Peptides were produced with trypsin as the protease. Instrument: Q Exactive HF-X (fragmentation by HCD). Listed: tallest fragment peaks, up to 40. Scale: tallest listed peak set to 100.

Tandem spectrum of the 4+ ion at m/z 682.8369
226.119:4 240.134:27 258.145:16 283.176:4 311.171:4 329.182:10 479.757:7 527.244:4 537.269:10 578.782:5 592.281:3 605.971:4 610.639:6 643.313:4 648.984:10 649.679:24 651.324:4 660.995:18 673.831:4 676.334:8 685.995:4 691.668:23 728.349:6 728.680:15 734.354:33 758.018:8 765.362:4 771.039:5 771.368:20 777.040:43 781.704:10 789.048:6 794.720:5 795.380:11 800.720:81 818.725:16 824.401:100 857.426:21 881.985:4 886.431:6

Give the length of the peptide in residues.
24 residues in total.

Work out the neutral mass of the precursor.
The calculation (m/z − 1.00728) × 4 returns 2727.318 Da.

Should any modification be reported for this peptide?
Modifications to report: none.

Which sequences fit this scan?
ASVAAQQQEETQRVEDREEGSRPK, confident, 99%

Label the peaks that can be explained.
240.134 → b(3)-H2O
258.145 → b(3)
311.171 → b(4)-H2O
329.182 → b(4)
479.757 → y(8) 2+
537.269 → y(9) 2+
605.971 → y(15) 3+
648.984 → y(16) 3+
651.324 → y(11) 2+
685.995 → b(18) 3+
691.668 → y(17) 3+
734.354 → y(18) 3+
800.720 → y(20) 3+
824.401 → y(21) 3+
857.426 → y(22) 3+
886.431 → y(23) 3+

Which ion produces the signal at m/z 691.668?
What appears at m/z 691.668 is y(17) 3+, namely the last 17 residues (QEETQRVEDREEGSRPK), charge 3+.

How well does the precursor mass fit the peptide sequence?
Theoretical m/z = 682.8366, thus error = +0.5 ppm.

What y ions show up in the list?
y8, y9, y11, y15, y16, y17, y18, y20, y21, y22 and y23.